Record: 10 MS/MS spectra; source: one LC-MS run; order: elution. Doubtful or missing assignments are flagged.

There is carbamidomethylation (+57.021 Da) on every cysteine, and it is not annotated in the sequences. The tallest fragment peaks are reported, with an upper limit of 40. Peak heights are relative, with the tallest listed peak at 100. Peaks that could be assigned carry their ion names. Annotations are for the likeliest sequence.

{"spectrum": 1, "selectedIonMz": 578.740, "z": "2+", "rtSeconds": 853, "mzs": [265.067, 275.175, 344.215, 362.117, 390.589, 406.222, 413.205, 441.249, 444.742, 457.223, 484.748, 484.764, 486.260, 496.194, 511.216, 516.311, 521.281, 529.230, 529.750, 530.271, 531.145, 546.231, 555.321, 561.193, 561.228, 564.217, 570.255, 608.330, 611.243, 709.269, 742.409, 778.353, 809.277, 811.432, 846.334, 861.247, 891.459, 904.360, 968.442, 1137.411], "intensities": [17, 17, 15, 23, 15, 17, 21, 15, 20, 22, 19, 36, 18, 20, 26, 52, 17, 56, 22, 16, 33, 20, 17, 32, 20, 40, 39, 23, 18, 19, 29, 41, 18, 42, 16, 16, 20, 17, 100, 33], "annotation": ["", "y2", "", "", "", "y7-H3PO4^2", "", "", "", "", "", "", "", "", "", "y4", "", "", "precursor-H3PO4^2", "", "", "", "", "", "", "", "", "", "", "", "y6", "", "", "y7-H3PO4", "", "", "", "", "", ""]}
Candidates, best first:
  SCS(+79.97)PELQQK | good

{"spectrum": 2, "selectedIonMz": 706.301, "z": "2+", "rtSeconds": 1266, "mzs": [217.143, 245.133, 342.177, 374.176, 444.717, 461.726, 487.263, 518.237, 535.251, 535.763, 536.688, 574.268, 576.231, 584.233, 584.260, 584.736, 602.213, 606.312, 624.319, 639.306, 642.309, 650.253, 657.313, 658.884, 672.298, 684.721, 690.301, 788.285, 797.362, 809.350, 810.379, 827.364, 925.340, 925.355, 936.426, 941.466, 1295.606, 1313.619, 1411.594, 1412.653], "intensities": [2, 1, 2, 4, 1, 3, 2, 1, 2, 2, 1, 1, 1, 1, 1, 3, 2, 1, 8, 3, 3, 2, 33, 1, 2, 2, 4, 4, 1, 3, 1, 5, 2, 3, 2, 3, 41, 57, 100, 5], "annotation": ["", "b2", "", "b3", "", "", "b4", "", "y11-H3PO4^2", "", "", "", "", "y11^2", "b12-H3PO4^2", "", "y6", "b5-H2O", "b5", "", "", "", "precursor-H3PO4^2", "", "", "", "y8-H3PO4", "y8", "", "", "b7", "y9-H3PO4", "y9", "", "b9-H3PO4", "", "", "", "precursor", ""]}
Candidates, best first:
  LMELHGEGS(+79.97)SSGK | tentative
  LMELHGEGSSS(+79.97)GK | speculative
  LMELHGEGSS(+79.97)SGK | speculative
The fragments leave the site open.

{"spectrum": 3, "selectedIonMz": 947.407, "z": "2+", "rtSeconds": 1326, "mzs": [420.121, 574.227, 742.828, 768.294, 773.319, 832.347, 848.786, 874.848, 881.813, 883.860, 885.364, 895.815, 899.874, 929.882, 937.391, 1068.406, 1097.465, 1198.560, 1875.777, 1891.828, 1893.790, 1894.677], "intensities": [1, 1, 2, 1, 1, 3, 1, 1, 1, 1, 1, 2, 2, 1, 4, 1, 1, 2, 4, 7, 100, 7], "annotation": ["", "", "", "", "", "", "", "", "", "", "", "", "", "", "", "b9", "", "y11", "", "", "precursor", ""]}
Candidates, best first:
  SLY(+79.97)HDISGDTSGDYRK | tentative
  S(+79.97)LYHDISGDTSGDYRK | speculative
The fragments leave the site open.

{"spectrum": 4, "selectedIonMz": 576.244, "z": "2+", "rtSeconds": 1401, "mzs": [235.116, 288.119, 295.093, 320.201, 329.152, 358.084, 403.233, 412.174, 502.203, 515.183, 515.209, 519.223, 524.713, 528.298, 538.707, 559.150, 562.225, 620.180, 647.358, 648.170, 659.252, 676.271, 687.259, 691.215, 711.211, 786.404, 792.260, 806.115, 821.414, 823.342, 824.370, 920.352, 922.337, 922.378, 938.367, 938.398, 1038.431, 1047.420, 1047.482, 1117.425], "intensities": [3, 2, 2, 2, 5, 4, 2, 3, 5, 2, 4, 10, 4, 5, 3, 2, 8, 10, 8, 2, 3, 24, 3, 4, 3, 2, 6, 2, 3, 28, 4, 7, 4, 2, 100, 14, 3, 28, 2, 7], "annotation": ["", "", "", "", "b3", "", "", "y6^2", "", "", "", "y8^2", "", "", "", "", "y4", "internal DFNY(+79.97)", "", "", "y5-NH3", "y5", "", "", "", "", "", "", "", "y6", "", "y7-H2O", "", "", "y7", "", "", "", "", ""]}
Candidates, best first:
  NVDFNY(+79.97)ATK | firm

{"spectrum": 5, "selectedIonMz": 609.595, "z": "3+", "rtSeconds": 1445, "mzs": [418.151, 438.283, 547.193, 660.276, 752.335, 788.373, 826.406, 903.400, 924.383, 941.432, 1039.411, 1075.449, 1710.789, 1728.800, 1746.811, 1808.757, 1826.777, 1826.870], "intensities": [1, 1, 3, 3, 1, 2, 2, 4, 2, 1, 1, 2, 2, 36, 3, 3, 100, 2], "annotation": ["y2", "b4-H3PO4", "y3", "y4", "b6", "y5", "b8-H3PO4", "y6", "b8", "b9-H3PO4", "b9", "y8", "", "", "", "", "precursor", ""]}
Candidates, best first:
  RVS(+79.97)ISEGDDKIEY(+79.97)R | fair
  RVSIS(+79.97)EGDDKIEY(+79.97)R | speculative
The fragments leave the site open.

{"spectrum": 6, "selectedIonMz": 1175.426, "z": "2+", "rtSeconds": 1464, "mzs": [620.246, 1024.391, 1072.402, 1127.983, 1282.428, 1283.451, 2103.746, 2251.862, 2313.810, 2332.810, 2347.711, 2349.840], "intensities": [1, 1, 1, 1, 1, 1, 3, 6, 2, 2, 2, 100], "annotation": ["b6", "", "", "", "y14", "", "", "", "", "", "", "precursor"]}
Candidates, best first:
  NMGGPYGGGNYGPGGSGGS(+79.97)GGY(+79.97)GGR | speculative
  NMGGPYGGGNYGPGGS(+79.97)GGSGGY(+79.97)GGR | speculative
  NMGGPYGGGNYGPGGS(+79.97)GGS(+79.97)GGYGGR | speculative
The fragments leave the site open.

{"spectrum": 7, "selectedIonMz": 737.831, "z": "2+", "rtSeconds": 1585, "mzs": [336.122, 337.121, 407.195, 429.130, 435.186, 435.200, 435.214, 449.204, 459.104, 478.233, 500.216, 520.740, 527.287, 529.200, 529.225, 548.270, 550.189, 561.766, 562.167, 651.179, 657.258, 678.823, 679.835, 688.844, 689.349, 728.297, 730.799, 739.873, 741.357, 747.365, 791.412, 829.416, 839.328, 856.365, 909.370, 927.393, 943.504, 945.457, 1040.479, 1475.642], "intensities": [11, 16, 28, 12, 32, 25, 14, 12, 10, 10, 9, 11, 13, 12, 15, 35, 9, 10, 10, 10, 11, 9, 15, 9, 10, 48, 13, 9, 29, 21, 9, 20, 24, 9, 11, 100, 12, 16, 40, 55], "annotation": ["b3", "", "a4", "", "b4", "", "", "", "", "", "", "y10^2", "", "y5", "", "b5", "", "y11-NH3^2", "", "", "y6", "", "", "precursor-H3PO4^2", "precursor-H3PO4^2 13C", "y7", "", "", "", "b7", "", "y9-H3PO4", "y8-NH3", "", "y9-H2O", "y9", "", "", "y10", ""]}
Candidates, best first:
  GYDVIAQAQS(+79.97)GTGK | tentative
  GYDVIAQAQSGT(+79.97)GK | tentative
The fragments leave the site open.

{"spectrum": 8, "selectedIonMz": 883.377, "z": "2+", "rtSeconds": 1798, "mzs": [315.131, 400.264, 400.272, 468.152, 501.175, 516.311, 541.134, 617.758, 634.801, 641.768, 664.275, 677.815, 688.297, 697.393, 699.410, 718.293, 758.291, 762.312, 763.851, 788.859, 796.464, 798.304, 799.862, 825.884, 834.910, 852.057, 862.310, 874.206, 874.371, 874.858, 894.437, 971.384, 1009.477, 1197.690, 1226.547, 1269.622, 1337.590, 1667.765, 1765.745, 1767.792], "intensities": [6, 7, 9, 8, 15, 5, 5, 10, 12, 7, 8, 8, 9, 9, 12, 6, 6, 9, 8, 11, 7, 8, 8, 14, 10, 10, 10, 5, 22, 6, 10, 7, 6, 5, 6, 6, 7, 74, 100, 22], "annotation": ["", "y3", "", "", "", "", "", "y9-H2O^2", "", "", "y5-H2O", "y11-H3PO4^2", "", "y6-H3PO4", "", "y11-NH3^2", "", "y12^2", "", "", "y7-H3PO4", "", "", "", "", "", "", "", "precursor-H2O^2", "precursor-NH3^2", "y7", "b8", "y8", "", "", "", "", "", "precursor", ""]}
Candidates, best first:
  EIAEAY(+79.97)DVLS(+79.97)DPRK | good

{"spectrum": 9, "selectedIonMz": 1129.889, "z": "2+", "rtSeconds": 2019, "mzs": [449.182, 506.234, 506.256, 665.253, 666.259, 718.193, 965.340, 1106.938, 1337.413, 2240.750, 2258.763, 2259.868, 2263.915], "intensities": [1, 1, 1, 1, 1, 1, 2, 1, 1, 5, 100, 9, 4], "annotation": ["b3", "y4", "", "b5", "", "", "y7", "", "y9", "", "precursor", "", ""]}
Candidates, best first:
  WDFDTQEEY(+79.97)SEY(+79.97)MNNK | tentative
  WDFDTQEEY(+79.97)S(+79.97)EYMNNK | speculative
The fragments leave the site open.

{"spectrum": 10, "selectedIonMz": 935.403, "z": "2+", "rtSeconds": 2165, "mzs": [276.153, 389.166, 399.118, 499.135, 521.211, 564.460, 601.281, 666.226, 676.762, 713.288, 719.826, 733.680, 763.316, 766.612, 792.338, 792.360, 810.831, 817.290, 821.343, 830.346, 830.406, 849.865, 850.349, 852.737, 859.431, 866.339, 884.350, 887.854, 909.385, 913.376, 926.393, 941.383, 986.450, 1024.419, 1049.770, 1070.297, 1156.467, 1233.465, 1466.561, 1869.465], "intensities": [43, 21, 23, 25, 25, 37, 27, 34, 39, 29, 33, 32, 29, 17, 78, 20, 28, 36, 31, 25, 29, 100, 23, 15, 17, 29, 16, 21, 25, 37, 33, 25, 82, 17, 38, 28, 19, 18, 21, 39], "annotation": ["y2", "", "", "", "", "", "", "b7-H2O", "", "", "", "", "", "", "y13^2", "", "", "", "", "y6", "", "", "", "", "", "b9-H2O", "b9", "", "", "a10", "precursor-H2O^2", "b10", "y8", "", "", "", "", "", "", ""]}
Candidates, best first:
  ATGGPY(+79.97)GSLGVDYEFEK | good

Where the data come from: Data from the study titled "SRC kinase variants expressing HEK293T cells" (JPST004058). Biological source: Homo sapiens. Sample details: strain: HEK293T; material: cell lysate; extract: TiO2 phosphopeptide enrichment. Proteins were subjected to digestion with trypsin.